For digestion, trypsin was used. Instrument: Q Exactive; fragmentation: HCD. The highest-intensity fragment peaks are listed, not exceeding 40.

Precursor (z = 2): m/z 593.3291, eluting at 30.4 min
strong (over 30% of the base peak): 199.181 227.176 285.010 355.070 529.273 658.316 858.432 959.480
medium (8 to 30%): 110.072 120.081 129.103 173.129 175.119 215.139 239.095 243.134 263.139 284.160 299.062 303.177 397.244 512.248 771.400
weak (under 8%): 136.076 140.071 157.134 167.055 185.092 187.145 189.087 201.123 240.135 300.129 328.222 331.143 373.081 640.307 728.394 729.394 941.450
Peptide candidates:
1. LLTSLEPEQR	99%
Modified residues: none
Error: +3.0 ppm
Matched intensity: 65%
Bond coverage: 7 of 9
Fragment ions: y4 = 529.273 | y8 = 959.480 | a2 = 199.181 | b2 = 227.176 | y5 = 658.316 | y7 = 858.432 | y6 = 771.400 | y2 = 303.177 | y1 = 175.119 | y4-17 = 512.248 | internal-SL-28 = 173.129 | internal-LT = 215.139 | b4-18 = 397.244 | internal-LE = 243.134 | b3 = 328.222 | y5-18 = 640.307 | internal-TS = 189.087 | internal-SL = 201.123 | internal-LT-28 = 187.145